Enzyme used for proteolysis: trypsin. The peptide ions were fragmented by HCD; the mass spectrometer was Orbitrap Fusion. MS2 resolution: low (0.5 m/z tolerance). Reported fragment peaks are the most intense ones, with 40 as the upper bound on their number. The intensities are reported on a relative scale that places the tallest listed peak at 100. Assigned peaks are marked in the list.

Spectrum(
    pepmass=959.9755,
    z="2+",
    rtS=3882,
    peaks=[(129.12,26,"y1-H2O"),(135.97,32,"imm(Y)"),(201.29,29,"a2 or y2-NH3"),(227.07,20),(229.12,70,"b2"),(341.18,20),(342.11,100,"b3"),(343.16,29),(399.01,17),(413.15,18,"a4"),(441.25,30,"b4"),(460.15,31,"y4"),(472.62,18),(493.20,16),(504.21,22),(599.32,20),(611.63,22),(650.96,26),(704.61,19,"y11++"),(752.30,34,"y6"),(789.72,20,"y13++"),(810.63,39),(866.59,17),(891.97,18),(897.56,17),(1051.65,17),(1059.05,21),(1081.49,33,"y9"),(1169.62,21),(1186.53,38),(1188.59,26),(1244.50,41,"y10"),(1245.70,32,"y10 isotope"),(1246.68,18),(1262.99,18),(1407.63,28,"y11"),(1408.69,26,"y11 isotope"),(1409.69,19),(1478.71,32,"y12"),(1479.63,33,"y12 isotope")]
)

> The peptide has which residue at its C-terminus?
K (lysine).

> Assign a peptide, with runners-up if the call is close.
DLLVAYYDVDYEKNAK
Conf.: 0.99
Next best: nothing close

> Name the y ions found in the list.
y4, y6, y9, y10, y11, y12 and y13.

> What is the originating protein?
Protein disulfide-isomerase (pdia3.L, A0A974DDA7), residues 255 to 270.